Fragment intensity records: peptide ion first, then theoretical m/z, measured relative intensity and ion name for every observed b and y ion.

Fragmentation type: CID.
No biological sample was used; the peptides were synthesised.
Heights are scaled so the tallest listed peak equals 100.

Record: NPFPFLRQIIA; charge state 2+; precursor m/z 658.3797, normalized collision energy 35
```
[203.14, 2%] y2
[212.10, 4%] b2
[359.17, 23%] b3
[430.77, 1%] y7^2+
[444.28, 2%] y4
[456.22, 1%] b4
[479.30, 8%] y8^2+
[500.77, 11%] b8^2+
[552.83, 56%] y9^2+
[557.31, 68%] b9^2+
[600.38, 34%] y5
[601.36, 20%] y10^2+
[603.29, 2%] b5
[613.86, 100%] b10^2+
[713.47, 3%] y6
[716.38, 3%] b6
[860.54, 4%] y7
[872.48, 3%] b7
[957.59, 84%] y8
[1000.54, 6%] b8
[1104.66, 7%] y9
[1113.62, 19%] b9
```

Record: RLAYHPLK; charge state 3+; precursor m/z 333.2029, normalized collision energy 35
```
[135.60, 6%] b2^2+
[147.11, 17%] y1
[179.13, 20%] y3^2+
[247.66, 12%] y4^2+
[252.65, 1%] b4^2+
[260.20, 8%] y2
[270.19, 3%] b2
[321.18, 90%] b5^2+
[341.23, 10%] b3
[357.25, 100%] y3
[364.71, 1%] y6^2+
[369.71, 16%] b6^2+
[421.25, 2%] y7^2+
[426.25, 35%] b7^2+
[494.31, 4%] y4
[504.29, 78%] b4
[641.35, 18%] b5
```

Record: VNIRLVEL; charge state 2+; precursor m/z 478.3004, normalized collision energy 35
```
[214.12, 13%] b2
[261.14, 23%] y2
[298.70, 1%] b5^2+
[327.20, 4%] b3
[348.23, 4%] b6^2+
[360.21, 5%] y3
[412.75, 70%] b7^2+
[483.30, 2%] b4
[596.39, 11%] b5
[629.40, 12%] y5
[695.46, 100%] b6
[742.48, 18%] y6
[824.50, 53%] b7
[856.53, 4%] y7
```

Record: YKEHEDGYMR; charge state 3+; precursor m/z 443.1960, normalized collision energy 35
```
[175.12, 11%] y1
[211.11, 6%] b3^2+
[263.63, 3%] y4^2+
[279.64, 8%] b4^2+
[292.17, 14%] b2
[306.16, 34%] y2
[321.14, 5%] y5^2+
[344.16, 38%] b5^2+
[385.66, 16%] y6^2+
[401.67, 70%] b6^2+
[421.21, 23%] b3
[430.18, 9%] b7^2+
[454.19, 11%] y7^2+
[469.22, 9%] y3
[511.71, 8%] b8^2+
[518.71, 86%] y8^2+
[526.24, 58%] y4
[558.27, 53%] b4
[577.23, 12%] b9^2+
[582.76, 100%] y9^2+
[641.27, 41%] y5
[770.31, 22%] y6
```